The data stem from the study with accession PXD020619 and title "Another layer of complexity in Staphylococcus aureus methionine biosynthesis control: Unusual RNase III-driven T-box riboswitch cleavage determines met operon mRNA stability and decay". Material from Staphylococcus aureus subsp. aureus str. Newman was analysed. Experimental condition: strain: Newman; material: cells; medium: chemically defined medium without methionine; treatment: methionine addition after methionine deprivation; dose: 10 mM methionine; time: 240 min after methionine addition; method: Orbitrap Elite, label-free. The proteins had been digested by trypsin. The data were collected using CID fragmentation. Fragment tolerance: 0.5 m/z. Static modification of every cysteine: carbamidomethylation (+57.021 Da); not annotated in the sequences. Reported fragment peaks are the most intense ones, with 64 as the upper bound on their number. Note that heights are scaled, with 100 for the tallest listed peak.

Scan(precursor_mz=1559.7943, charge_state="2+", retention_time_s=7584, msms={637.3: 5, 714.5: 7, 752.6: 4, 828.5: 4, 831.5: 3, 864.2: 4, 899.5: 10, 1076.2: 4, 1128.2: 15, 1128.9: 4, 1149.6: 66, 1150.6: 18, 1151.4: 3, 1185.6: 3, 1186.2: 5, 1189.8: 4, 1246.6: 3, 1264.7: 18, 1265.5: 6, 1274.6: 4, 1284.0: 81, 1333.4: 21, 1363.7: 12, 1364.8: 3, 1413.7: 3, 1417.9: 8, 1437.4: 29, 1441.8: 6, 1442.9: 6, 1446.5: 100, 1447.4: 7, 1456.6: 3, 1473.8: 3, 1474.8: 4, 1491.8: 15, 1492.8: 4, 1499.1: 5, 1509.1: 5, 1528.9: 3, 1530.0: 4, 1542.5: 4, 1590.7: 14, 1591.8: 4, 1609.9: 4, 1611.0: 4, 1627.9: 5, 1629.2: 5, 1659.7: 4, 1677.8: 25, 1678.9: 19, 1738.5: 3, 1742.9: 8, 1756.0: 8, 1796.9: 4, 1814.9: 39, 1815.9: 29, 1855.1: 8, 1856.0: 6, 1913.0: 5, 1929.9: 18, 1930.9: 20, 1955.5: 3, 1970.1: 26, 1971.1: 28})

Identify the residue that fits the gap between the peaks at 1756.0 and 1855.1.
Here the gap is 99.1, a match for valine (V) with its residue mass of 99.1.

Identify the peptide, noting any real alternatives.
{"INPEVPVDLVIDHSVQVDSYANPEALER": "secure, 99%"}

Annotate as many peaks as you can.
m/z 714.5: y(6)
m/z 828.5: y(7)
m/z 899.5: y(8)
m/z 1128.2: y(20)++
m/z 1149.6: y(10)
m/z 1150.6: y(10) isotope
m/z 1185.6: y(21)++
m/z 1189.8: b(11)
m/z 1246.6: y(11)-H2O
m/z 1264.7: y(11)
m/z 1284.0: y(23)++
m/z 1333.4: y(24)++
m/z 1363.7: y(12)
m/z 1364.8: y(12) isotope
m/z 1437.4: y(26)-H2O++
m/z 1441.8: b(13)
m/z 1442.9: b(13) isotope
m/z 1446.5: y(26)++
m/z 1473.8: y(13)-H2O
m/z 1474.8: y(13)-NH3
m/z 1491.8: y(13)
m/z 1492.8: y(13) isotope
m/z 1528.9: b(14)
m/z 1590.7: y(14)
m/z 1591.8: y(14) isotope
m/z 1609.9: b(15)-H2O
m/z 1611.0: b(15)-NH3
m/z 1627.9: b(15)
m/z 1677.8: y(15)
m/z 1678.9: y(15) isotope
m/z 1756.0: b(16)
m/z 1796.9: y(16)-H2O
m/z 1814.9: y(16)
m/z 1815.9: y(16) isotope
m/z 1855.1: b(17)
m/z 1856.0: b(17) isotope
m/z 1913.0: y(17)-NH3
m/z 1929.9: y(17)
m/z 1930.9: y(17) isotope
m/z 1970.1: b(18)
m/z 1971.1: b(18) isotope

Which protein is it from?
Aconitate hydratase A (acnA, P63433), residues 117 to 144.

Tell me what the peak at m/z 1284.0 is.
The peak at m/z 1284.0 is assigned to y(23)++, which represents the last 23 residues (PVDLVIDHSVQVDSYANPEALER), charge 2+.

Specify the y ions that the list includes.
y6, y7, y8, y10, y11, y12, y13, y14, y15, y16, y17, y20, y21, y23, y24 and y26.

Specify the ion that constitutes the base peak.
The peak at m/z 1446.5 is y(26)++: the last 26 residues (PEVPVDLVIDHSVQVDSYANPEALER), charge 2+.